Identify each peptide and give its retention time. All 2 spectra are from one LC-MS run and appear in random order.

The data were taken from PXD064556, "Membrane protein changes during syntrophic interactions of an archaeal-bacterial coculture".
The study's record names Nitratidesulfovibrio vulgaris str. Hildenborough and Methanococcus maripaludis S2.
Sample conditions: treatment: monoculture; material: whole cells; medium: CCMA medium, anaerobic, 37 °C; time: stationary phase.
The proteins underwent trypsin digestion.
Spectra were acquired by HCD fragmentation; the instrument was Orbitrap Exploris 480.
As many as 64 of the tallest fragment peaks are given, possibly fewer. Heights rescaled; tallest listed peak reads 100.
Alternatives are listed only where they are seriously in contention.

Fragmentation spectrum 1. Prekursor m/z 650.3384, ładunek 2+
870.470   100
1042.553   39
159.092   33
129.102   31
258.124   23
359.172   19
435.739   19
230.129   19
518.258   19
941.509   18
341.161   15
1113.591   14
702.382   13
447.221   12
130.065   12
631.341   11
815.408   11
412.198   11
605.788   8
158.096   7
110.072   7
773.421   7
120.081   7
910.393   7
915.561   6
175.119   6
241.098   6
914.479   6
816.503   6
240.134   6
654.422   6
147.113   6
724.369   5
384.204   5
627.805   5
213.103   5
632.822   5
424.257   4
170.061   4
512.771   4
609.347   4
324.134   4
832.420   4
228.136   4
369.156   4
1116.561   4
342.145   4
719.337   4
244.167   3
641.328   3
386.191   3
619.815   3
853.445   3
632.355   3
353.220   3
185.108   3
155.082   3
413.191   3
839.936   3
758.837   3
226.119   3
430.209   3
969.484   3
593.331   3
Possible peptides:
- WATAPAAIAGQDK - almost certain, 99%
Assigned peaks:
870.470   100 (y9)
1042.553   39 (y11)
159.092   33 (Imm-W)
129.102   31 (y1-18)
258.124   23 (b2)
359.172   19 (b3)
435.739   19 (y9(2+))
230.129   19 (a2)
518.258   19 (y5)
941.509   18 (y10)
341.161   15 (b3-18)
1113.591   14 (y12)
702.382   13 (y7)
447.221   12 (y4)
130.065   12 (?)
631.341   11 (y6)
815.408   11 (?)
412.198   11 (b4-18)
605.788   8 (?)
158.096   7 (?)
110.072   7 (?)
773.421   7 (y8)
120.081   7 (?)
910.393   7 (?)
915.561   6 (?)
175.119   6 (?)
241.098   6 (?)
914.479   6 (?)
816.503   6 (?)
240.134   6 (int APA)
654.422   6 (?)
147.113   6 (y1)
724.369   5 (?)
384.204   5 (?)
627.805   5 (?)
213.103   5 (?)
632.822   5 (?)
424.257   4 (int PAAIA)
170.061   4 (?)
512.771   4 (y11-18(2+))
609.347   4 (?)
324.134   4 (?)
832.420   4 (?)
228.136   4 (?)
369.156   4 (?)
1116.561   4 (?)
342.145   4 (?)
719.337   4 (?)
244.167   3 (?)
641.328   3 (p-18(2+))
386.191   3 (?)
619.815   3 (?)
853.445   3 (?)
632.355   3 (?)
353.220   3 (int PAAI)
185.108   3 (?)
155.082   3 (?)
413.191   3 (?)
839.936   3 (?)
758.837   3 (?)
226.119   3 (?)
430.209   3 (b4)
969.484   3 (?)
593.331   3 (?)
Elution time: 21.2 minutes

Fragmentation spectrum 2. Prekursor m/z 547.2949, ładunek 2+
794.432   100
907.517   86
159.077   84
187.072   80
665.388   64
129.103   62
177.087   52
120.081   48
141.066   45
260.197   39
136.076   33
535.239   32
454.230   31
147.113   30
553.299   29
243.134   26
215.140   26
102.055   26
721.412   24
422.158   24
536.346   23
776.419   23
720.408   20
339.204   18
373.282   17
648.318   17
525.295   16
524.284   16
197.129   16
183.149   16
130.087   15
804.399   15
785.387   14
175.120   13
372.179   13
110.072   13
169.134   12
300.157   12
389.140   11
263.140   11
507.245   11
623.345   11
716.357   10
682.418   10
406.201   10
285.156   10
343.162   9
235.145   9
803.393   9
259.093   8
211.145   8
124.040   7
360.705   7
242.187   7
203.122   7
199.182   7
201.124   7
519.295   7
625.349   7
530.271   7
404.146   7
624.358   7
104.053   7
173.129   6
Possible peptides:
- GELEEYILK - almost certain, 99%
Assigned peaks:
794.432   100 (y6)
907.517   86 (y7)
159.077   84 (a2)
187.072   80 (b2)
665.388   64 (y5)
129.103   62 (y1-18)
177.087   52 (?)
120.081   48 (?)
141.066   45 (?)
260.197   39 (y2)
136.076   33 (Imm-Y)
535.239   32 (int LEEY)
454.230   31 (?)
147.113   30 (y1)
553.299   29 (?)
243.134   26 (int EL)
215.140   26 (int EL-28)
102.055   26 (Imm-E)
721.412   24 (?)
422.158   24 (int EEY)
536.346   23 (y4)
776.419   23 (y6-18)
720.408   20 (?)
339.204   18 (?)
373.282   17 (y3)
648.318   17 (?)
525.295   16 (?)
524.284   16 (?)
197.129   16 (?)
183.149   16 (?)
130.087   15 (y1-17)
804.399   15 (?)
785.387   14 (?)
175.120   13 (?)
372.179   13 (int ELE)
110.072   13 (?)
169.134   12 (?)
300.157   12 (b3)
389.140   11 (?)
263.140   11 (?)
507.245   11 (?)
623.345   11 (?)
716.357   10 (?)
682.418   10 (?)
406.201   10 (int EYI)
285.156   10 (?)
343.162   9 (?)
235.145   9 (?)
803.393   9 (?)
259.093   8 (int EE)
211.145   8 (?)
124.040   7 (?)
360.705   7 (?)
242.187   7 (y2-18)
203.122   7 (?)
199.182   7 (?)
201.124   7 (?)
519.295   7 (?)
625.349   7 (?)
530.271   7 (?)
404.146   7 (int EEY-18)
624.358   7 (?)
104.053   7 (?)
173.129   6 (?)
Elution time: 29.9 minutes